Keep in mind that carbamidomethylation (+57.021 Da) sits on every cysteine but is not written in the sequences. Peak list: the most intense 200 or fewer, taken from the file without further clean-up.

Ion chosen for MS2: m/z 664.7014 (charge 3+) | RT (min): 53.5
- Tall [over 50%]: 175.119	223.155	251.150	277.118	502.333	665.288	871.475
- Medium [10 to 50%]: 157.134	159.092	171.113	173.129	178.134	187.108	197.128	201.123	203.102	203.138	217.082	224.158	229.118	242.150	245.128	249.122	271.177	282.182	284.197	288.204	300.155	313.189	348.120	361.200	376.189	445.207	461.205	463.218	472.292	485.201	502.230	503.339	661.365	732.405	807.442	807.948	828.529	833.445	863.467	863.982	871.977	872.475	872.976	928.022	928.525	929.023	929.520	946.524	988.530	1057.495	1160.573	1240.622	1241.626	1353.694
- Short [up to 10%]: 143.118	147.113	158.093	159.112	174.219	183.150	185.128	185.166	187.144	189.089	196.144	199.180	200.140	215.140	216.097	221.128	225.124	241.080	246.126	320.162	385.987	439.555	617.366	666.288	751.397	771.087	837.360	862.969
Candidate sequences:
1. HLQLAIRGDEELDTLIR: 0.99
Formula: C86H146N26O28; Explained intensity: 39%; Measured neutral mass: 1991.082 Da
Peak identities: 158.093 y1-NH3 | 175.119 y1 | 223.155 a2 | 224.158 a2 isotope | 251.150 b2 | 271.177 y2-NH3 | 288.204 y2 | 313.189 internal-QLA | 361.200 b3-H2O | 502.333 y4 | 503.339 y4 isotope | 617.366 y5 | 807.442 y14++ | 807.948 y14++ isotope | 862.969 y15-NH3++ | 863.467 y15-NH3++ isotope | 871.475 y15++ | 871.977 y15++ isotope | 872.475 y15++ 2nd isotope | 872.976 y15++ 3rd isotope | 928.022 y16++ | 928.525 y16++ isotope | 929.023 y16++ 2nd isotope | 929.520 y16++ 3rd isotope | 988.530 y8 | 1160.573 y10
Looks chimeric with: GLLVITAGTNTLR (2+, m/z 664.90): 171.113 b2 | 284.197 b3 | 661.365 y6 | 732.405 y7 | 833.445 y8

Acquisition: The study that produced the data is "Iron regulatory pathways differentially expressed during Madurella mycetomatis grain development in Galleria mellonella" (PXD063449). Sampled organism(s): Madurella mycetomatis. The proteins underwent trypsin digestion. Instrument and fragmentation method: Q Exactive, HCD.